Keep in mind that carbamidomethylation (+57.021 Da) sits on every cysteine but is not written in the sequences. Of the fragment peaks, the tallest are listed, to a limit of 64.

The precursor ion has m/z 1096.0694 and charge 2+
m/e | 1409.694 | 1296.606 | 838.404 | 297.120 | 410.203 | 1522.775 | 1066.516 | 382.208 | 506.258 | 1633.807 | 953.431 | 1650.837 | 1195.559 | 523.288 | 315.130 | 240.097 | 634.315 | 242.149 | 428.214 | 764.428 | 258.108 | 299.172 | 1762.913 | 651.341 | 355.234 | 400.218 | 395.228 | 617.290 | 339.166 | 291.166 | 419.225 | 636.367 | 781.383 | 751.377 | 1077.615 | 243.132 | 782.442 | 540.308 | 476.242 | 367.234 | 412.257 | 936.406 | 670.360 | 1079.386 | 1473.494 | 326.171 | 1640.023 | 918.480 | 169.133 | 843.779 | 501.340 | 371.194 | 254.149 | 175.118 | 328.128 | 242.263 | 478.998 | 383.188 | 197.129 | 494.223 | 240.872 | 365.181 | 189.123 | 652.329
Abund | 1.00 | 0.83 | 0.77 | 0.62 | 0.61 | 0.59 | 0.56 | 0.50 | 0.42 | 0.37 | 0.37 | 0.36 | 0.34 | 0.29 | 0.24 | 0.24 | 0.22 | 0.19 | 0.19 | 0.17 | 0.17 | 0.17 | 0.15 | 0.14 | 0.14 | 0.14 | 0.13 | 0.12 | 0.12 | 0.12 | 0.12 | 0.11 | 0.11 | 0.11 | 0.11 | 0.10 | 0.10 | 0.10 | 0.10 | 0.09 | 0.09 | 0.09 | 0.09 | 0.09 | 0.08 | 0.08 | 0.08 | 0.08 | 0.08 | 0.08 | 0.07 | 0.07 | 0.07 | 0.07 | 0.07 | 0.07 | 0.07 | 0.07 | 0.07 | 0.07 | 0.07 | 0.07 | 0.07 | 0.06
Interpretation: EQGLIQILTELDGFQSQGSK (0.99)
PTMs: none
Formula: C95H155N25O34
Monoisotopic mass: 2190.1168 Da
Precursor mass error: +3.4 ppm
Share of listed intensity explained: 77%
Bond coverage: 16 of 19
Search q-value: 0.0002
Observed mass: 2190.124 Da
Explained peaks:
240.10 → b2-18
242.15 → internal IQ
243.13 → internal EL
258.11 → b2
291.17 → y3
297.12 → b3-18
299.17 → internal QGL
315.13 → b3
355.23 → internal LIQ
400.22 → a4
410.20 → b4-18
412.26 → internal QGLI
419.23 → y4
428.21 → b4
506.26 → y5
523.29 → b5-18
617.29 → y6-17
634.32 → y6
651.34 → b6-18
652.33 → b6-17
764.43 → b7-18
781.38 → y7
782.44 → b7
838.40 → y8
936.41 → y9-17
953.43 → y9
1066.52 → y10
1195.56 → y11
1296.61 → y12
1409.69 → y13
1522.78 → y14
1633.81 → y15-17
1650.84 → y15

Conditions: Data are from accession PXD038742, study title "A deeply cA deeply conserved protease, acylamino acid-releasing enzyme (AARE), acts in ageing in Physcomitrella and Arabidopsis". Protonema extracts; anti-GFP (GFP-Trap) immunoprecipitation of Citrine-tagged AARE; SDS-PAGE band excision or on-bead trypsin digestion, C18 StageTips; nanoLC-MS/MS on Orbitrap Q Exactive Plus; Mascot and MaxQuant label-free quantification. Sample conditions: organism: Physcomitrella patens. Digested with trypsin.